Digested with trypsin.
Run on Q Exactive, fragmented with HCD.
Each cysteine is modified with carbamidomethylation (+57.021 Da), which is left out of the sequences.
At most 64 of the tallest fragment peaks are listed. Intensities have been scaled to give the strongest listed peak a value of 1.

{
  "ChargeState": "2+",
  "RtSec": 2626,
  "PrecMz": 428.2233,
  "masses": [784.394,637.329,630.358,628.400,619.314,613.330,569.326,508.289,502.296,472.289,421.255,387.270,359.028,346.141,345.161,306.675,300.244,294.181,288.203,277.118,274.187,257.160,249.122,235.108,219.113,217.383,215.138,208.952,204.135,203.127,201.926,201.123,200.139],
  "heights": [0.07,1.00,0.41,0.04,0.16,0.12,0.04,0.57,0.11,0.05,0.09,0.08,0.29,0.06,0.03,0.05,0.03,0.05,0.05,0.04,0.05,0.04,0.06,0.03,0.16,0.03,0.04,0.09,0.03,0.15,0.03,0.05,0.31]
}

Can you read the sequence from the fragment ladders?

Precursor at m/z 428.2233 and 2+, hence neutral mass 854.432 Da.

Beginning at water plus a proton (19.018), read the y ions from the C-terminus:
y2 274.187: +255.169 = a gap consistent with R + V
y3 421.255: +147.068 = F
y4 508.289: +87.034 = S
y5 637.329: +129.040 = E
y6 784.394: +147.065 = F
The last y ion falls 71.05 short of MH+, which corresponds to A

These steps get as far as AFESF[255.169 Da], leaving the gaps open.

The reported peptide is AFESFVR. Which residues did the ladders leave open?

Gap 255.169 -> VR (255.170)
The peptide's calculated mass is 854.429 Da.

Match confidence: high
Assigned peaks: y2 274.187; y3 421.255; y4 508.289; y5 637.329; y6 784.394; b2 219.113; y2-NH3 257.160; y5-H2O 619.314; internal-SF 235.108; internal-FE-CO 249.122; internal-FE 277.118